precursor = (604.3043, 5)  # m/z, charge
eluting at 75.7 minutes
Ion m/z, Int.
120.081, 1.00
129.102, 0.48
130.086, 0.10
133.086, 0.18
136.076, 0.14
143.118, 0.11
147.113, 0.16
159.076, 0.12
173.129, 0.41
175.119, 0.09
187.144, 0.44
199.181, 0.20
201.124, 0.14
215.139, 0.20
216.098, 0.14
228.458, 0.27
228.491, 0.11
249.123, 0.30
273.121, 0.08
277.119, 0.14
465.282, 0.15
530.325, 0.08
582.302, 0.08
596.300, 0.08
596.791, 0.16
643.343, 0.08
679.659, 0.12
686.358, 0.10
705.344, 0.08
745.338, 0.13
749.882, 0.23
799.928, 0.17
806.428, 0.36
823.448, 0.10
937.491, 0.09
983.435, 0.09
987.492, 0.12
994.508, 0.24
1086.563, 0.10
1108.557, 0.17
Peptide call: FEGLKEFLQQTDDRFHEMHVALAQK [0.60]
Precursor neutral mass: 3016.485 Da
Identified fragments:
  147.11 y1
  530.33 y5
  582.30 y10++
  277.12 b2
  129.10 y1-H2O
  130.09 y1-NH3
  686.36 b6-H2O
  987.49 b16-H2O++
  249.12 a2
  120.08 F immonium

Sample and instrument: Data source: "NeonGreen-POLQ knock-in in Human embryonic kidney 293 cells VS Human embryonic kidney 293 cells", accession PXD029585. organism=Homo sapiens. Nuclear extracts (5 mg) immunoprecipitated with mNeonGreen-Trap magnetic agarose beads, on-bead trypsin/LysC digestion, C18 StageTip desalting; label-free nanoLC-MS/MS on Orbitrap Exploris 480. Proteins were digested with trypsin. The peptide ions were fragmented by HCD; the mass spectrometer was Orbitrap Exploris 480.